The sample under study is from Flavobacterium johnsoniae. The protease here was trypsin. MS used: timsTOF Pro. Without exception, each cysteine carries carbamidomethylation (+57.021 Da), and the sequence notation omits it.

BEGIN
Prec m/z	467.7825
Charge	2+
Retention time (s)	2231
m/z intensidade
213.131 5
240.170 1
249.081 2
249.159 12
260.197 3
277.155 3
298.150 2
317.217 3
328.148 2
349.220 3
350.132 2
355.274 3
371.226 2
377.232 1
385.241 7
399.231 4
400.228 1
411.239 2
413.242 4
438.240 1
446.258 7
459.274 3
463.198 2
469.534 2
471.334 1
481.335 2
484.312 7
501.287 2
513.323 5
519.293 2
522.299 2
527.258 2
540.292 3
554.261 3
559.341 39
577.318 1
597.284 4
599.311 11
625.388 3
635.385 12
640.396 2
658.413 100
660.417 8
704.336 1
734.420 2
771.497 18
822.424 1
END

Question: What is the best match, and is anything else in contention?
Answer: YLVLEGIK
Confidence in the match: 99%

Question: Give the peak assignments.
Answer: 249.159: a2; 260.197: y2; 277.155: b2; 317.217: y3; 413.242: int. LEGI; 446.258: y4; 459.274: parent-17(2+); 559.341: y5; 640.396: y6-18; 658.413: y6; 771.497: y7

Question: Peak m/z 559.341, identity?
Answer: m/z 559.341 is identified as y5, representing the last 5 residues (LEGIK), charge 1+.

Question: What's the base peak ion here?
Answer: m/z 658.413: y6, the last 6 residues (VLEGIK), charge 1+.

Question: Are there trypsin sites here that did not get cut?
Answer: Missed cleavages: none.